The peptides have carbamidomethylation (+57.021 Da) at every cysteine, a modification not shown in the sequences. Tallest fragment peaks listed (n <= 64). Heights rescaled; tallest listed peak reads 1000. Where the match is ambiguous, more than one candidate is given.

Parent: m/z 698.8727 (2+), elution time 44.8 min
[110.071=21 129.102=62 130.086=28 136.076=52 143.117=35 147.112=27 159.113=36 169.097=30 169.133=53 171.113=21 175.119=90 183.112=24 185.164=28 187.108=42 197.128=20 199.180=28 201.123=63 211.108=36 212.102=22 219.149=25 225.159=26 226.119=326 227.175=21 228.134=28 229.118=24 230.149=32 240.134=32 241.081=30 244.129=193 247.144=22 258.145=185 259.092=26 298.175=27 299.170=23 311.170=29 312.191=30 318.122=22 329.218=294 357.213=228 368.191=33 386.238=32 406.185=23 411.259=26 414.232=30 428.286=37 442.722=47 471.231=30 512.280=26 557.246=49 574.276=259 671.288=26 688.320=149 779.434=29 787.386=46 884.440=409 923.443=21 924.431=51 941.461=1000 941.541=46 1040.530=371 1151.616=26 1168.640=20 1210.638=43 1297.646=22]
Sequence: VSGLVGPVNPAACR (firm, 99%)
PTMs: only the fixed ones; Elemental formula: C59H101N19O18S; Calculated monoisotopic mass: 1395.7293 Da; Mass error: +1.1 ppm; Intensity explained: 81%; Bond coverage: 10 of 13; Organism: Homo sapiens; Neutral mass: 1395.731 Da; Residues the ladder does not order: V1-S2, P10-A11, A12-C13
Fragment ions: internal GL-CO at 143.12, a2 at 159.11, b2-H2O at 169.10, internal PV-CO at 169.13, internal GL at 171.11, y1 at 175.12, b2 at 187.11, internal PV at 197.13, internal NP at 212.10, b3-H2O at 226.12, internal PAA at 240.13, b3 at 244.13, internal SGL at 258.15, internal PVN at 311.17, y2-NH3 at 318.12, a4 at 329.22, b4 at 357.21, internal GPVN at 368.19, y3 at 406.19, y8++ at 442.72, y9++ at 471.23, y5-NH3 at 557.25, y5 at 574.28, y6-NH3 at 671.29, y6 at 688.32, y7 at 787.39, y8 at 884.44, y9-NH3 at 924.43, y9 at 941.46, y10 at 1040.53, y12 at 1210.64

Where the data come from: In terms of species, the sample is from Homo sapiens. The sample: clinical group: histologically normal; time: adult; material: retina; extract: basic reversed-phase peptide fractionation; method: basic reversed-phase fractionation, LTQ Orbitrap Elite; fraction: 16. Enzymatic digestion was performed using trypsin. Frag. method: HCD.